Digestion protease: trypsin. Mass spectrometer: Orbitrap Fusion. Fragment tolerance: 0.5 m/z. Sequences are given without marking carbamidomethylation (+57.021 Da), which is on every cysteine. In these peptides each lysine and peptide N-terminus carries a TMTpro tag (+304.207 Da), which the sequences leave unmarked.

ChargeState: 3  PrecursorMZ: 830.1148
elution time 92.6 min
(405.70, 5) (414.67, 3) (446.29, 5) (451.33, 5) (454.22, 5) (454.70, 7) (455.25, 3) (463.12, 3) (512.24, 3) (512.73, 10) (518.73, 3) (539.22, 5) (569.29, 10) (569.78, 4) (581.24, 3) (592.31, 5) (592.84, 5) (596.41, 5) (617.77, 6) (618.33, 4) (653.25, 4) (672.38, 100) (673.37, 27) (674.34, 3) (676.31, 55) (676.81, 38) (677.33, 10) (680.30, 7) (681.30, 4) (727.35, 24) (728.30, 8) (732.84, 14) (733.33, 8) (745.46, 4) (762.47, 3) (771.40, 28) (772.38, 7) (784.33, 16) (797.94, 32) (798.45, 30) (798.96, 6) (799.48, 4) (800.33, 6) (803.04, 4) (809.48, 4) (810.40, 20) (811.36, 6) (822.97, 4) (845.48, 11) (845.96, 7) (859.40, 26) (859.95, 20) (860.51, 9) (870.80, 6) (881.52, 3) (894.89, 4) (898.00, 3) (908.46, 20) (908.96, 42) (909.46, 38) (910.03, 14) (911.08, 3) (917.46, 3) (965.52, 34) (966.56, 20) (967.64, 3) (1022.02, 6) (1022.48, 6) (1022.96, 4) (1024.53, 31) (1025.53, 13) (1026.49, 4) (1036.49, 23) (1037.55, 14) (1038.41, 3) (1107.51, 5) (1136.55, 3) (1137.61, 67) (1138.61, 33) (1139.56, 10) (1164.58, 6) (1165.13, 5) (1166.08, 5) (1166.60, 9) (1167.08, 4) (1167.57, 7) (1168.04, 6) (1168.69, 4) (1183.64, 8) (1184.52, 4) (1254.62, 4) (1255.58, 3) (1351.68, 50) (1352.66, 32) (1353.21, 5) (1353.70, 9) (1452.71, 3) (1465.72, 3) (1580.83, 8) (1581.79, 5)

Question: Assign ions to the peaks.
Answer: [(446.29, "y4"), (672.38, "y6 +PE"), (771.40, "y7 +V"), (908.46, "y8 +H"), (965.52, "y9 +G"), (1036.49, "y10 +A"), (518.73, "y10^2+"), (1183.64, "y11 +F"), (592.31, "y11^2+"), (1254.62, "y12 +A"), (1351.68, "y13 +P"), (676.31, "y13^2+"), (732.84, "y14^2+ +L"), (881.52, "y17^2+ +TPV"), (539.22, "b2 +SF"), (596.41, "b3 +G"), (727.35, "b4 +M"), (1024.53, "b7 +TPV"), (512.73, "b7^2+"), (1137.61, "b8 +L"), (569.29, "b8^2+"), (1452.71, "b11 +PAF"), (762.47, "b12^2+ +A"), (1580.83, "b13 +G"), (859.40, "b14^2+ +H"), (908.96, "b15^2+ +V"), (1022.02, "b17^2+ +PE"), (1166.60, "y11-NH3"), (810.40, "b5-H2O"), (673.37, "y6 13C"), (728.30, "b4 13C"), (772.38, "y7 13C"), (811.36, "b5-H2O 13C"), (966.56, "y9 13C"), (1025.53, "b7 13C"), (1037.55, "y10 13C"), (1138.61, "b8 13C"), (1184.52, "y11 13C"), (1255.58, "y12 13C"), (1352.66, "y13 13C"), (1581.79, "b13 13C")]

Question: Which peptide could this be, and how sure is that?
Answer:
1. SFGMTPVLPAFAGHVPEAVTR 99%

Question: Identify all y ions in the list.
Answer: y4, y6, y7, y8, y9, y10, y11, y12, y13, y14 and y17.